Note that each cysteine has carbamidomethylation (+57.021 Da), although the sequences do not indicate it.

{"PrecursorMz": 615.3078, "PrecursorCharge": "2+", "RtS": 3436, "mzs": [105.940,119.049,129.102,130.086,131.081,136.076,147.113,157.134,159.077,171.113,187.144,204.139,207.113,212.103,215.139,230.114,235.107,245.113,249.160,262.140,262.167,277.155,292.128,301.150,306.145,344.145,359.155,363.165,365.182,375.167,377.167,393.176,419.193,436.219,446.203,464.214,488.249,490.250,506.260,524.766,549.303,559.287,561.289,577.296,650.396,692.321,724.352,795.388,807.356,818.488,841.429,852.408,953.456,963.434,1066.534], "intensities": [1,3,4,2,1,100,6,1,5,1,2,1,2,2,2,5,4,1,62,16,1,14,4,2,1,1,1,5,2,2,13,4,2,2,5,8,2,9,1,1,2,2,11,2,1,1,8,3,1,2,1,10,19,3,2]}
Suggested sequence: YLTGAYAIDDK
Est. probability: 0.99
Intensity explained: 88%
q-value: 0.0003
Measured neutral mass: 1228.601 Da
Cleavage: one end was not made by the enzyme
Fragment annotation:
m/z 129.102: y1-H2O
m/z 130.086: y1-NH3
m/z 131.081: int(TG-CO)
m/z 136.076: imm Y
m/z 147.113: y1
m/z 159.077: int(TG)
m/z 187.144: int(LT-CO)
m/z 207.113: int(AY-CO)
m/z 212.103: int(TGA-H2O)
m/z 215.139: int(LT)
m/z 230.114: int(TGA)
m/z 235.107: int(AY)
m/z 245.113: y2-NH3
m/z 249.160: a2
m/z 262.140: y2
m/z 277.155: b2
m/z 292.128: int(GAY)
m/z 306.145: int(AYA)
m/z 344.145: int(IDD)
m/z 359.155: y3-H2O
m/z 363.165: int(GAYA)
m/z 377.167: y3
m/z 393.176: int(TGAY)
m/z 488.249: b5-H2O
m/z 490.250: y4
m/z 506.260: b5
m/z 524.766: y10-H2O^2+
m/z 561.289: y5
m/z 724.352: y6
m/z 795.388: y7
m/z 852.408: y8
m/z 953.456: y9
m/z 1066.534: y10

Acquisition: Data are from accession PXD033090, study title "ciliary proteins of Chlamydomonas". Sample origin: Chlamydomonas reinhardtii. Conditions of this sample: strain: 21gr (CC-1690, mt+); genotype: wild type; material: cilia. Proteolytic enzyme: trypsin. Spectra from Q Exactive HF, fragmentation method HCD.